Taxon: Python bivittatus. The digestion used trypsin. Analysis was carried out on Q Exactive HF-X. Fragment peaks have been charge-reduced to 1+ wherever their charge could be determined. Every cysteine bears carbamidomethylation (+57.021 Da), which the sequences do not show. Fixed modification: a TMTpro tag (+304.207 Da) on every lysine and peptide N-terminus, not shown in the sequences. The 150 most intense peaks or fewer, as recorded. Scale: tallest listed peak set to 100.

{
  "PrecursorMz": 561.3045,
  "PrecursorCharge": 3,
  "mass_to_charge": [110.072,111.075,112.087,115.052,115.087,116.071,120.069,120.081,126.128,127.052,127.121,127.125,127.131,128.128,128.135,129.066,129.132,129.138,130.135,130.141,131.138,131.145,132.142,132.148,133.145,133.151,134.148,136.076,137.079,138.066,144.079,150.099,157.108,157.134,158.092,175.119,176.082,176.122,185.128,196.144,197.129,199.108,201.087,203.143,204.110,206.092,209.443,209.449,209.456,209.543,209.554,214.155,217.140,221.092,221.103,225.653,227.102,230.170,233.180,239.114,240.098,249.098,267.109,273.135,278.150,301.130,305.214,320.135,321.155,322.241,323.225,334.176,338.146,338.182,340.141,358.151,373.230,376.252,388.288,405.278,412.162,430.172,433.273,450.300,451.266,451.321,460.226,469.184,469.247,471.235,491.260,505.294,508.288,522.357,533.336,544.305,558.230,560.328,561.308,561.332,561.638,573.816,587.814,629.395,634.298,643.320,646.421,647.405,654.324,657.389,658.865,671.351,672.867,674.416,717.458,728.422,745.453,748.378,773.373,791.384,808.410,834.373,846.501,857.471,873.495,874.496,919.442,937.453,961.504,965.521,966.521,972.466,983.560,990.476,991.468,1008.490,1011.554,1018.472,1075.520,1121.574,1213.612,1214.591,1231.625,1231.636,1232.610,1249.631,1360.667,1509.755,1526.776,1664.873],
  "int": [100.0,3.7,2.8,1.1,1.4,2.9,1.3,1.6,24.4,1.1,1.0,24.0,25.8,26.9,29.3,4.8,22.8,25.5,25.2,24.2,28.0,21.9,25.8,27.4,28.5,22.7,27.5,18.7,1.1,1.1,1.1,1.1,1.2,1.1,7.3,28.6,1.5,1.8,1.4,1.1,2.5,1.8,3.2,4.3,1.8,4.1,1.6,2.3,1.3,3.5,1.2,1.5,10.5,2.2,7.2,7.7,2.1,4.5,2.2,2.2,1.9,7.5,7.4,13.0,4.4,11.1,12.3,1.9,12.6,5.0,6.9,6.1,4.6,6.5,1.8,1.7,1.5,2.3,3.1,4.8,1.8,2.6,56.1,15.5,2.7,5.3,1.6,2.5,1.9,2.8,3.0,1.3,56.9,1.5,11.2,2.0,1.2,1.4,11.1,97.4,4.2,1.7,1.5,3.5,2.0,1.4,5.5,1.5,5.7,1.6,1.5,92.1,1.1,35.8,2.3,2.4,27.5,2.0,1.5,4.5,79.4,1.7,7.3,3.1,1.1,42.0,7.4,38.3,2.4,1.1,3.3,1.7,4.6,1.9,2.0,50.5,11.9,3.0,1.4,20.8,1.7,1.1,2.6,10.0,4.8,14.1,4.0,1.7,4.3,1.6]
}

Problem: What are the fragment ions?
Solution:
y1+ +R 175.119
y2+ +Y 338.182
y3+ +L 451.266
y4+ +G 508.288
y5+ +Y 671.351
y6+ +H 808.410
y7+ +E 937.453
y8+ +A 1008.490
y9+ +L 1121.574
y10+ +Q 1249.631
b1+ +Q 433.273
b3+ +QL 674.416
b4+ +A 745.453
b5+ +E 874.496
b6+ +H 1011.554
b7++ +Y 587.814
b8+ +G 1231.636
b9++ +L 672.867
y1-H2O+ 157.108
y1-NH3+ 158.092
y2-NH3+ 321.155
y4-NH3+ 491.260
y5-NH3+ 654.324
y6-NH3+ 791.384
y7-H2O+ 919.442
y7-H2O++ 460.226
y8-H2O+ 990.476
y8-NH3+ 991.468
y10-H2O+ 1231.625
y10-NH3+ 1232.610
b2-NH3+ 544.305
b3-NH3+ 657.389
b4-NH3+ 728.422
b5-NH3+ 857.471
a1+ 405.278
a2+ 533.336
a3+ 646.421
a4+ 717.458
a5+ 846.501
a6+ 983.560
p+++ 561.308
int LA-CO 157.134
int LA 185.128
int AE 201.087
int YG 221.092
int EH-CO 239.114
int EH-H2O 249.098
int EH 267.109
int HY-CO 273.135
int HY 301.130
int AEH-H2O 320.135
int YGL 334.176
int AEH 338.146
int HYG 358.151
int EHY-H2O 412.162
int EHY 430.172
int HYGL 471.235
Imm-H 110.072
Imm-R-NH3 112.087
Imm-Y 136.076
whole tag 305.214
reporter ion 126.128
reporter ion 127.121
reporter ion 127.125
reporter ion 127.131
reporter ion 128.128
reporter ion 128.135
reporter ion 129.132
reporter ion 129.138
reporter ion 130.135
reporter ion 130.141
reporter ion 131.138
reporter ion 131.145
reporter ion 132.142
reporter ion 132.148
reporter ion 133.145
reporter ion 133.151
reporter ion 134.148
Imm-H isotope 111.075
Imm-Y isotope 137.079
y1+ isotope 176.122
p+++ isotope 561.638

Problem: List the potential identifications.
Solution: QQLAEHYGLYR
Confidence in the match: 0.99
Other candidates: -

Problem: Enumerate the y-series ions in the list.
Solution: y1, y2, y3, y4, y5, y6, y7, y8, y9 and y10.

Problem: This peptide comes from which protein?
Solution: Large ribosomal subunit protein mL38 (MRPL38, A0A9F2R6D7), residues 149 to 159.